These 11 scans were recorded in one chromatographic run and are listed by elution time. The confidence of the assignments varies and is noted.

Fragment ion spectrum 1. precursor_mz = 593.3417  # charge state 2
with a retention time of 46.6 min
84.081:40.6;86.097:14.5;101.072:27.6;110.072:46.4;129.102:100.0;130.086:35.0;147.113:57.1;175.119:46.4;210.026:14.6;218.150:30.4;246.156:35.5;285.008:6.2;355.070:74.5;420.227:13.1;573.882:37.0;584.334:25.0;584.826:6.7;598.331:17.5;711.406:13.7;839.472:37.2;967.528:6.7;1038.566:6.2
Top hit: RLEAQLQQAK picked at isotope +1
How sure: firm
Matched intensity: 59%; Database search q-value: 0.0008; Source protein: Efflux transporter RND family, MFP subunit (PP_3425, Q88HD5); Residues: 105-114
Assigned peaks: 84.081 (immonium K-NH3); 86.097 (immonium L/I); 101.072 (immonium Q); 129.102 (y1-H2O); 130.086 (y1-NH3); 147.113 (y1); 218.150 (y2); 584.334 (prec-NH3++); 598.331 (b5); 711.406 (b6); 839.472 (b7); 967.528 (b8); 1038.566 (b9)

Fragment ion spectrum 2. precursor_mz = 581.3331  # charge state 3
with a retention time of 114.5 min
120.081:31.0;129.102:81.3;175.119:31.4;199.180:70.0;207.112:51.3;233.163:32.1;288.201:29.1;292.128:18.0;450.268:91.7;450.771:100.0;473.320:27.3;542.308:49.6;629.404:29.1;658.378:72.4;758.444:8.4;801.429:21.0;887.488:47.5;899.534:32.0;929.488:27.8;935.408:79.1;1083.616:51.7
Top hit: KSTDLIPVEEGVGKIR picked at isotope +1
How sure: good
Matched intensity: 35%; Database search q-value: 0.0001; Source protein: Oxaloacetate decarboxylase (PP_1389, Q88N27); Residues: 128-143
Assigned peaks: 175.119 (y1); 288.201 (y2); 473.320 (y4); 542.308 (y10++); 629.404 (y6); 658.378 (b6); 758.444 (y7); 887.488 (y8); 1083.616 (y10)

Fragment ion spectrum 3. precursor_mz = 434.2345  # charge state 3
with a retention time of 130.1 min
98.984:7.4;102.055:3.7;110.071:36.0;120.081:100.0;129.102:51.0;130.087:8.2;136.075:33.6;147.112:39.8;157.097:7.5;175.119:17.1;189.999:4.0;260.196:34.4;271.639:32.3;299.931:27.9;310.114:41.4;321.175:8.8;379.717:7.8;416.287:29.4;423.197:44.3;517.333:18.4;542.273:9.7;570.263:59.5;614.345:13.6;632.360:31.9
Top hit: N(+0.98)GHLFVDTGVIK
How sure: fair
Alternative assignments: N(+0.98)GHLFVDTGVLK - speculative
Mass alone cannot separate the I and L versions.
Assigned peaks, taking the likeliest candidate: 110.071 (immonium H); 120.081 (immonium F); 129.102 (y1-H2O); 130.087 (y1-NH3); 147.112 (y1); 157.097 (internal GV); 260.196 (y2); 310.114 (b3); 416.287 (y4); 423.197 (b4); 517.333 (y5); 542.273 (a5); 570.263 (b5); 614.345 (y6-H2O); 632.360 (y6)

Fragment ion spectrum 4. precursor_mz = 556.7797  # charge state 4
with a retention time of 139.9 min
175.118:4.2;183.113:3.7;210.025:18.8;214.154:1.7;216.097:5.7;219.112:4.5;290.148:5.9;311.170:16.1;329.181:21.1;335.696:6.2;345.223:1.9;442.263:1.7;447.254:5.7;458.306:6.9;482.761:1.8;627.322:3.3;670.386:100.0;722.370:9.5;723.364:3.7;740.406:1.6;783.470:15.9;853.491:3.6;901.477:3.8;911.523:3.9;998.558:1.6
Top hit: unidentified

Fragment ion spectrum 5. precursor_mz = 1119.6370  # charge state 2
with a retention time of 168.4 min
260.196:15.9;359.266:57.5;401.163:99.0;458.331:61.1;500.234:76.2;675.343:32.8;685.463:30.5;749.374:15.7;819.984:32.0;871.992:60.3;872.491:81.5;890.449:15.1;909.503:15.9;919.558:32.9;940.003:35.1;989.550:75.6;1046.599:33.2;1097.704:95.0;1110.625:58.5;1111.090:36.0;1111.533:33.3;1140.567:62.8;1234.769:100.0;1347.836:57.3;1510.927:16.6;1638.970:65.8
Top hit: VEGDVVGAYLHGNKIGAVVVLK picked at isotope +1
How sure: good
Alternative assignments: VEGDVVGAYLHGNKIGVAVVLK picked at isotope +1 - speculative
The evidence is split between these peptides.
Matched intensity: 72%; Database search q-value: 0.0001; Source protein: Elongation factor Ts (tsf, Q88MH9); Residues: 138-159
Assigned peaks, taking the likeliest candidate: 260.196 (y2); 359.266 (y3); 401.163 (b4); 458.331 (y4); 500.234 (b5); 685.463 (y7); 819.984 (y16++); 940.003 (b19++); 989.550 (b20++); 1097.704 (y11); 1110.625 (prec-NH3++); 1140.567 (b11); 1234.769 (y12); 1347.836 (y13); 1510.927 (y14); 1638.970 (y16)

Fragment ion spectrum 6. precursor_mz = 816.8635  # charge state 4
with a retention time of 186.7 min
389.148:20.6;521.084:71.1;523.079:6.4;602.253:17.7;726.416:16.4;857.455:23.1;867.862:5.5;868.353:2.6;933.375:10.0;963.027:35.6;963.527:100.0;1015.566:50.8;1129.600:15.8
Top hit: LRLVEDMPDEQAMGLYYHEEYVDMC(+57.02)R picked at isotope +2
How sure: tentative
Assigned peaks: 726.416 (b6); 857.455 (b7); 867.862 (y13++); 933.375 (y14++)

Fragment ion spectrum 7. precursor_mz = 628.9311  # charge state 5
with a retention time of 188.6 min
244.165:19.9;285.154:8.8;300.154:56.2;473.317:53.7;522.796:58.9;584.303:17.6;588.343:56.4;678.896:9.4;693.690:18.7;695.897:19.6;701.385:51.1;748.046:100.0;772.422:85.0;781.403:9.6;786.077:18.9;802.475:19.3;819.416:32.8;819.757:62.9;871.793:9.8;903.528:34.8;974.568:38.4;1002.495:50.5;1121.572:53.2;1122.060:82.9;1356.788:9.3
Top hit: VAEVQGVTIYDDFAHHPTAIATTLDGLRK picked at isotope +2
How sure: fair
Alternative assignments: VAEVQGVTLYDDFAHHPTAIATTLDGLRK picked at isotope +2 - speculative
Mass alone cannot separate the I and L versions.
Assigned peaks, taking the likeliest candidate: 285.154 (internal VQG); 300.154 (b3); 473.317 (y4); 584.303 (b6); 588.343 (y5); 678.896 (y13++); 693.690 (y19+++); 748.046 (y20+++); 802.475 (y7); 819.416 (y22+++); 819.757 (y22+++ 13C); 903.528 (y8); 974.568 (y9); 1121.572 (y20++); 1356.788 (y13)

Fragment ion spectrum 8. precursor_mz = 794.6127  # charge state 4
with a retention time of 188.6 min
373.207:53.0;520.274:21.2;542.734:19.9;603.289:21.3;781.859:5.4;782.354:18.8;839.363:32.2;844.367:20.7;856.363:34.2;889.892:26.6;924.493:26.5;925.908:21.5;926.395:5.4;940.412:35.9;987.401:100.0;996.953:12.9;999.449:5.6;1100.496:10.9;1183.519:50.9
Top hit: SYFHTYGMPVLTTN(+0.98)C(+57.02)SNNYGPLHFPEK
How sure: tentative
Alternative assignments: SYFHTYGMPVLTTNC(+57.02)SN(+0.98)NYGPLHFPEK - speculative; SYFHTYGMPVLTTNC(+57.02)SNN(+0.98)YGPLHFPEK - speculative
Positional isomers that this scan does not fully resolve.
Source protein: dTDP-glucose 4,6-dehydratase (rffG, Q88LZ1); Residues: 171-197
Assigned peaks, taking the likeliest candidate: 373.207 (y3); 520.274 (y4); 542.734 (b9++); 781.859 (y13++); 839.363 (y14++); 856.363 (b7); 889.892 (y15++); 924.493 (y8); 940.412 (y16++); 987.401 (b8); 996.953 (y17++); 1183.519 (b10)

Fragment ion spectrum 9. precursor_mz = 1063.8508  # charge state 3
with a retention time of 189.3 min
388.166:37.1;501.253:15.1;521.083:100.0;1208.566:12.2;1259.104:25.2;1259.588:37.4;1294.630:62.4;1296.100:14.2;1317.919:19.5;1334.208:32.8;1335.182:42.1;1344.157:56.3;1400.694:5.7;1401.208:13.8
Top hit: MGAQIVATDLSGTMLTNC(+57.02)KTGEYDSLAIAR picked at isotope +2
How sure: tentative
Assigned peaks: 388.166 (b4); 501.253 (b5); 1208.566 (y22++); 1259.104 (y23++); 1294.630 (y24++); 1344.157 (y25++); 1400.694 (y26++)

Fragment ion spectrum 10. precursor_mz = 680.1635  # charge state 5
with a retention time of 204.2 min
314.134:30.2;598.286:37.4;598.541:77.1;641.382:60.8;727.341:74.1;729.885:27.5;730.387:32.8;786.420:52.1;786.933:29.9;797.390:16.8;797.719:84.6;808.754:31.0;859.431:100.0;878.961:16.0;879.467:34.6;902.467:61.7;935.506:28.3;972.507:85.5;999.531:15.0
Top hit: SEAFKPAGALPDTLQLNALELDAKGDLLHGYK picked at isotope +1
How sure: good
Matched intensity: 57%; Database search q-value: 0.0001; Source protein: Translocation and assembly module TamB C-terminal domain-containing protein (PP_2893, Q88IV6); Residues: 249-280
Assigned peaks: 314.134 (internal PDT); 729.885 (y13++); 730.387 (y13++ 13C); 786.420 (y14++); 808.754 (y22+++); 859.431 (b9); 878.961 (y16++); 879.467 (y16++ 13C); 902.467 (y8); 935.506 (y17++); 972.507 (b10); 999.531 (y18++)

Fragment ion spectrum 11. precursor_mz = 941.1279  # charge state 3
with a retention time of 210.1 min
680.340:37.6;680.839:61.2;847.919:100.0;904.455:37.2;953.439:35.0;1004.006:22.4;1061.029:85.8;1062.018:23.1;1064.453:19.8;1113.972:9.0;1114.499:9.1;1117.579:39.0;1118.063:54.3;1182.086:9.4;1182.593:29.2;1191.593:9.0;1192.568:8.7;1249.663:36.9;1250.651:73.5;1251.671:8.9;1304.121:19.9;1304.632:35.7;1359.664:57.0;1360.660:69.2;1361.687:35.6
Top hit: ITDEELNQAIGTIAQRN(+0.98)GMSLDQFR
How sure: good
Matched intensity: 41%; Source protein: Chaperone SurA (surA, Q88QT4); Residues: 84-108
Assigned peaks: 847.919 (y15++); 904.455 (y16++); 953.439 (y8); 1004.006 (y18++); 1061.029 (y19++); 1117.579 (y20++); 1182.086 (y21++); 1304.121 (y23++); 1304.632 (y23++ 13C)

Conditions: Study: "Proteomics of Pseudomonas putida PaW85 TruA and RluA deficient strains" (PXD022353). Sample source (organism): Pseudomonas putida KT2440. Recorded for this sample: strain: PaW85 (KT2440 isogenic); material: whole cells; genotype: rluA deletion; medium: M9 glucose + casamino acids; time: mid-log phase. Enzyme used for proteolysis: trypsin. Spectrometer: LTQ Orbitrap XL.